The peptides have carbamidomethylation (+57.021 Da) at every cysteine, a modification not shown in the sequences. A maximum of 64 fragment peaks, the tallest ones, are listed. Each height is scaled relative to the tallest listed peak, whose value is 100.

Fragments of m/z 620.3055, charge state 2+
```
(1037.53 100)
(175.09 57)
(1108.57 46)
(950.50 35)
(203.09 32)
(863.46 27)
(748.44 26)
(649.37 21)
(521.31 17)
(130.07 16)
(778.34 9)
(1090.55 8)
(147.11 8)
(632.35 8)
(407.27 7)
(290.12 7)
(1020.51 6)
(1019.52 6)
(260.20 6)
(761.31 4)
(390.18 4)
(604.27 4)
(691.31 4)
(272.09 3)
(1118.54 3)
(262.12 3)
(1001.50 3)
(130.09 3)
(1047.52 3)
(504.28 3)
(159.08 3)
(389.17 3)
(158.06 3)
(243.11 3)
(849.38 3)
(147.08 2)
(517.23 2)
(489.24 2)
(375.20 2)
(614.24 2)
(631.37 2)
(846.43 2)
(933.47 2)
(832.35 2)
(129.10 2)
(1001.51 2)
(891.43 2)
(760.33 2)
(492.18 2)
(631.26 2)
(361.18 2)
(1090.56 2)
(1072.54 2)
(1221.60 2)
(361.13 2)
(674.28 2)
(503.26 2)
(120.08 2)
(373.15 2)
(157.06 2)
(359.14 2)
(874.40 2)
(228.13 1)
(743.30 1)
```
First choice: MASSDVQNFIK (0.99)
Chemical formula: C53H86N14O18S
Mass error: -0.1 ppm
Intensity explained: 83%
Cleavages seen: 10 of 10
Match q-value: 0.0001
Taxon: Trichoplusia ni
Order taken from the database: none
Fragment annotation:
120.08: imm(F)
129.10: y1-18
130.09: y1-17
147.11: y1
159.08: int AS
175.09: a2
203.09: b2
228.13: int VQ
243.11: int QN
260.20: y2
262.12: a3
290.12: b3
359.14: b4-18
375.20: int NFI
389.17: int SSDV
390.18: int QNF
407.27: y3
489.24: int VQNF
492.18: b5
503.26: int QNFI
504.28: y4-17
521.31: y4
632.35: y5-17
649.37: y5
748.44: y6
863.46: y7
933.47: y8-17
950.50: y8
1019.52: y9-18
1020.51: y9-17
1037.53: y9
1090.55: y10-18
1108.57: y10

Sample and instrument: Organisms in this study: Spodoptera frugiperda and Trichoplusia ni. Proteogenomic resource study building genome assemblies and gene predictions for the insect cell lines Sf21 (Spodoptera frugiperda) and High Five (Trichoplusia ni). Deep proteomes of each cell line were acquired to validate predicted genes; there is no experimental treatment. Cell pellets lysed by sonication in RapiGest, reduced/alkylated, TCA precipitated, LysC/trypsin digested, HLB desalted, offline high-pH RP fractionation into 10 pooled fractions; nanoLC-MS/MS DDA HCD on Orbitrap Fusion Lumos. Sample conditions: strain: High Five; material: cells; extract: tryptic peptides, high pH reversed-phase prefractionated; method: MaxQuant Andromeda peak list, HCD FTMS. The protein sample was treated with trypsin for digestion. Note that fragments of known charge are reported as if singly charged.